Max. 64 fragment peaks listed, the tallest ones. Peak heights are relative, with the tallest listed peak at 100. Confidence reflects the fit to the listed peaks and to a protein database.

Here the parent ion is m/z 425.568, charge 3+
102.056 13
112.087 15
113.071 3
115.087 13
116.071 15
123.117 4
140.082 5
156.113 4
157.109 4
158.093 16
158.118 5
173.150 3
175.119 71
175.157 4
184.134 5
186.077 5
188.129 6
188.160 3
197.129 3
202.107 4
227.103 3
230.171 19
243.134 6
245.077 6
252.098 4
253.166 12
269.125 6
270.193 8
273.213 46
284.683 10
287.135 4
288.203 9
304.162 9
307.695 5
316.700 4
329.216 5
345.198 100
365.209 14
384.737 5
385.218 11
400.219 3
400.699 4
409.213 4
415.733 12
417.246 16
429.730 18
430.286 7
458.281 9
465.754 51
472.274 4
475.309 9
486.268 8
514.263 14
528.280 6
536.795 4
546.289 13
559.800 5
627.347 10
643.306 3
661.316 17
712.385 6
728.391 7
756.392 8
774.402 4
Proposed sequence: [+229.1629]-DLRDELER
Match confidence: 99%
PTMs: a TMT 6/10/11-plex tag on the N-terminus
Elemental formula: C50[13C]4H92N15[15N]O19
Calculated monoisotopic mass: 1273.6829 Da
Explained intensity: 66%
Measured neutral mass: 1273.682 Da
Ions assigned:
y1 175.119
y2 304.162
y3 417.246
y4 546.289
y5 661.316
y6++ 409.213
y7++ 465.754
b1 345.198
b2 458.281
b3++ 307.695
b4++ 365.209
b5++ 429.730
b6++ 486.268
y1-H2O 157.109
y1-NH3 158.093
y2-NH3 287.135
y3-NH3 400.219
y4-H2O 528.280
y5-H2O 643.306
y6-NH3++ 400.699
b4-NH3 712.385
a2 430.286
internal EL 243.134
internal DE 245.077
internal LR 270.193
internal LRD 385.218
internal LRDE 514.263
immonium E 102.056
immonium R-NH3 112.087
cleaved tag 230.171

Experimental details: organism=Mus musculus. Experimental condition: strain: C57BL/6 background; material: tibialis anterior muscle; health: mixed: healthy and Duchenne muscular dystrophy models; multiplexed genotypes: wild type, mdx, mdx52 (3 mice each); fraction: IEF fraction 32. The proteins had been digested by trypsin. Spectra were acquired by HCD fragmentation; the instrument was Q Exactive.